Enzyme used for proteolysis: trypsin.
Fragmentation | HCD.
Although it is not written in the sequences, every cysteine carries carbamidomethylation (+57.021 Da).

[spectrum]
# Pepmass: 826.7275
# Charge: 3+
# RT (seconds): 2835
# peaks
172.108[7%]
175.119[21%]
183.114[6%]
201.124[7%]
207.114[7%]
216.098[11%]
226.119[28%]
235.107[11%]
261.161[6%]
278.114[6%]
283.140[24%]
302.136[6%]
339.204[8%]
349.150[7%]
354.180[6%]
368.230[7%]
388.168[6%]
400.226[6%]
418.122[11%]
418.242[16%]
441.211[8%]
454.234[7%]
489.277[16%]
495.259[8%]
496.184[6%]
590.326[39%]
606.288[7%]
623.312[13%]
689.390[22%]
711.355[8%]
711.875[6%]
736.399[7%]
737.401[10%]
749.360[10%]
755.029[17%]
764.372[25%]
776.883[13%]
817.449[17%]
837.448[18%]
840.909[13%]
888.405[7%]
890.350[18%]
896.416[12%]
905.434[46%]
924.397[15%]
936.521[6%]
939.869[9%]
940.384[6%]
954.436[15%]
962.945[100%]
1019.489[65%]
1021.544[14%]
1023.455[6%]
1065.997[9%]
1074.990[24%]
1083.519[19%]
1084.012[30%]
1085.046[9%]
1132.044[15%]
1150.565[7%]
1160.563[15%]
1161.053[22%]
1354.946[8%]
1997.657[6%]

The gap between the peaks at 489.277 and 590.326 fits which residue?
For a gap of 101.049, the match is threonine (T), with residue mass 101.048.

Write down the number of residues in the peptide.
The peptide has 23 residues.

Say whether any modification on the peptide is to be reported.
None.

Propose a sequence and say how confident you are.
SAGPQIDEQMRDEGFQVTAGVSR
Confidence: high
Also possible: none in contention

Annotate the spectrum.
962.945 y17^2, 1019.489 y18^2, 905.434 y16^2, 590.326 y6, 1084.012 y19^2 M+1, 226.119 int(PQ), 283.140 int(GPQ), 689.390 y7, 175.119 y1, 1083.519 y19^2, 817.449 y8, 755.029 y20^3, 418.242 y4, 489.277 y5, 954.436 y17-NH3^2, 1132.044 y20^2, 1160.563 y21^2, 1021.544 y10, 840.909 y15^2, 776.883 y14^2, 216.098 b3, 441.211 b5, 711.355 y13^2, 339.204 int(PQI), 172.108 y3-H2O^2, 201.124 int(VT), 454.234 int(PQID), 354.180 int(AGPQ), 400.226 y4-H2O, 183.114 int(VT-H2O)